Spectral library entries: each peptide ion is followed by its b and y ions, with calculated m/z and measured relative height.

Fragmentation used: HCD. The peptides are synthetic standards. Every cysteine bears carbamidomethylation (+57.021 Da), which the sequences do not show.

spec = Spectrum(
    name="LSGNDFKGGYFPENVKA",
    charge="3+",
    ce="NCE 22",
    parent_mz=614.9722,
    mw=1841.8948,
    Mz=[201.123, 218.150, 329.182, 372.188, 402.716, 431.261, 487.215, 520.246, 593.780, 657.357, 678.851, 736.364, 793.386, 804.425, 813.383, 821.897, 865.413, 1039.484, 1081.531, 1186.553],
    intensity=[37, 7, 30, 2, 13, 2, 4, 4, 11, 54, 11, 9, 9, 7, 7, 100, 96, 7, 4, 4],
    assignment=["b2", "y2", "y6^2", "b4", "y7^2", "y4", "b5", "b10^2", "b11^2", "y6", "y12^2", "y13^2", "y14^2", "y7", "b15^2", "y15^2", "y16^2", "b10", "y10", "b11"]
)

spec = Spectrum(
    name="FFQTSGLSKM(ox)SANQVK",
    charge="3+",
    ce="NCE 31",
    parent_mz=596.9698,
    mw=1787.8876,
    Mz=[147.113, 246.181, 295.144, 374.240, 423.203, 461.245, 488.283, 504.761, 559.320, 589.814, 633.330, 646.352, 683.853, 747.883, 781.388, 793.387, 821.417, 921.482, 1008.514, 1178.620, 1265.652],
    intensity=[50, 17, 43, 7, 14, 10, 14, 19, 10, 21, 62, 38, 100, 86, 12, 33, 48, 14, 21, 7, 5],
    assignment=["y1", "y2", "b2", "y3", "b3", "y8^2", "y4", "y9^2", "y5", "y11^2", "y12^2", "y6", "y13^2", "y14^2", "b7", "y7", "y15^2", "y8", "y9", "y11", "y12"]
)

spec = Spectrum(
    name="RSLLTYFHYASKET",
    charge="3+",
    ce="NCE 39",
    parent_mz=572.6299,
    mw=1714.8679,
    Mz=[120.066, 244.140, 249.108, 286.182, 349.671, 357.224, 367.713, 377.203, 418.201, 441.248, 464.235, 470.309, 509.777, 535.272, 571.356, 591.309, 626.827, 670.343, 680.333, 698.336, 734.420, 835.394, 881.488, 982.463, 1018.547],
    intensity=[40, 4, 2, 2, 4, 16, 1, 6, 2, 1, 5, 19, 57, 4, 40, 16, 9, 6, 4, 12, 57, 2, 100, 1, 12],
    assignment=["y1", "b2", "y2", "b5^2", "y6^2", "b3", "b6^2", "y3", "y7^2", "b7^2", "y4", "b4", "b8^2", "y5", "b5", "b9^2", "b10^2", "b11^2", "y11^2", "y6", "b6", "y7", "b7", "y8", "b8"]
)

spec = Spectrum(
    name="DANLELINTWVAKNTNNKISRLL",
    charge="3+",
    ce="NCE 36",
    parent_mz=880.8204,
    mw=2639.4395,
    Mz=[187.071, 301.114, 401.287, 414.198, 488.319, 543.241, 586.841, 601.403, 650.888, 656.325, 686.407, 729.498, 735.941, 769.409, 828.981, 843.541, 879.505, 936.526, 957.584, 993.068, 1049.610, 1058.632, 1114.131, 1170.674, 1172.675, 1227.695, 1300.770, 1371.807],
    intensity=[42, 100, 4, 28, 22, 19, 3, 14, 9, 8, 14, 5, 12, 1, 13, 5, 12, 32, 6, 26, 24, 8, 22, 6, 16, 2, 5, 4],
    assignment=["b2", "b3", "y3", "b4", "y4", "b5", "y10^2", "y5", "y11^2", "b6", "y12^2", "y6", "y13^2", "b7", "y14^2", "y7", "y15^2", "y16^2", "y8", "y17^2", "y18^2", "y9", "y19^2", "y20^2", "y10", "y21^2", "y11", "y12"]
)

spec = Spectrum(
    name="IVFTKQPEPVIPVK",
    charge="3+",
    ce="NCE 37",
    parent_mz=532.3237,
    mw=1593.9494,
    Mz=[147.113, 213.160, 246.181, 326.723, 343.234, 456.318, 520.792, 555.386, 567.848, 618.372, 652.439, 691.906, 717.429, 781.482, 814.482, 878.535, 1006.593, 1040.578, 1134.688],
    intensity=[21, 30, 7, 8, 100, 17, 1, 1, 3, 3, 39, 3, 3, 2, 2, 55, 4, 4, 3],
    assignment=["y1", "b2", "y2", "y6^2", "y3", "y4", "b9^2", "y5", "y10^2", "y11^2", "y6", "y12^2", "b6", "y7", "b7", "y8", "y9", "b9", "y10"]
)

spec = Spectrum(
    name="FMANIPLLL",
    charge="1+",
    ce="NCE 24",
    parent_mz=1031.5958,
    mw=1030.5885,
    Mz=[245.186, 455.323, 464.196, 568.407, 577.280, 674.333, 787.417, 900.501],
    intensity=[6, 100, 14, 5, 52, 11, 42, 84],
    assignment=["y2", "y4", "b4", "y5", "b5", "b6", "b7", "b8"]
)